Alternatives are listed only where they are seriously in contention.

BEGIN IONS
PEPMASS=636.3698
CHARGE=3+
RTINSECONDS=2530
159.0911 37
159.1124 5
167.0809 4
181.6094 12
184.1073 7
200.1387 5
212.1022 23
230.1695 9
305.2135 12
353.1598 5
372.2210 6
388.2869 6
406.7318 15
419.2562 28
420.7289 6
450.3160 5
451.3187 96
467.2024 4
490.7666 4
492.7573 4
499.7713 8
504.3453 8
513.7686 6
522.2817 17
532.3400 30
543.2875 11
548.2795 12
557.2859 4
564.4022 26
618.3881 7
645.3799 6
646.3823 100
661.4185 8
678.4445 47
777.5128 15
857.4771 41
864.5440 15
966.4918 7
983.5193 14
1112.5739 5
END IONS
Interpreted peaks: {"159.0911": "imm(W)", "184.1073": "int. NP-CO", "212.1022": "int. NP", "305.2135": "tag ion", "419.2562": "b1+", "451.3187": "y1+", "504.3453": "a2+", "532.3400": "b2+", "564.4022": "y2+", "618.3881": "a3+", "646.3823": "b3+", "661.4185": "y3-NH3+", "678.4445": "y3+", "777.5128": "y4+", "857.4771": "b5+", "864.5440": "y5+", "1112.5739": "b7-H2O+"}
Possible identities:
* (+304.21)-NINPNWSVNIK(+304.21) - confident, 99%
Modified residues: a TMTpro tag on the N-terminus and a TMTpro tag on K11 | Elemental formula: C74[13C]14H141N19[15N]4O23 | Monoisotopic mass: 1906.0922 Da | Mass error: -2.4 ppm | Matched intensity: 74% | Cleavages seen: 9 of 10 | Protein match: Serine/threonine-protein kinase DCLK2 (DCLK2, Q8N568) | Species: Homo sapiens | Stretches of unproven order: P4-N5

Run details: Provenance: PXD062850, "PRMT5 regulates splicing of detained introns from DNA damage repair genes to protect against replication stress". Organism: Homo sapiens. Conditions of this sample: material: Merkel cell carcinoma cells. The sample was digested using trypsin. Tandem mass spectra were obtained on Orbitrap Eclipse by means of HCD fragmentation.